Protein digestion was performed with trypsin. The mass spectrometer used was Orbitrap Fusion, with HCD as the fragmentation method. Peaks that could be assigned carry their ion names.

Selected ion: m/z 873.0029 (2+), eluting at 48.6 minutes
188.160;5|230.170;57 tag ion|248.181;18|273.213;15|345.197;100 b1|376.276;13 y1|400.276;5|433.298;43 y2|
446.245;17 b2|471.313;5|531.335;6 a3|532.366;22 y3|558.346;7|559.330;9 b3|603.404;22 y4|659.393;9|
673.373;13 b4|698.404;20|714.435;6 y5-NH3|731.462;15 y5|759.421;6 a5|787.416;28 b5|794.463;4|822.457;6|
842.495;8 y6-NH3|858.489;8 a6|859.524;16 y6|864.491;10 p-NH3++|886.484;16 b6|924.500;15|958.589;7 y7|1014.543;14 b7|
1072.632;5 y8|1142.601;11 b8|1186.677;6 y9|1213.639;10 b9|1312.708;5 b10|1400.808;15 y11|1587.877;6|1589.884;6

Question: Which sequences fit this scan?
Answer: (+229.16)-DTINNVQQAVGK(+229.16) 99%

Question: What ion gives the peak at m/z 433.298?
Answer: m/z 433.298 = y2; the last 2 residues (GK), charge 1+.

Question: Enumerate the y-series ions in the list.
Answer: y1, y2, y3, y4, y5, y6, y7, y8, y9 and y11.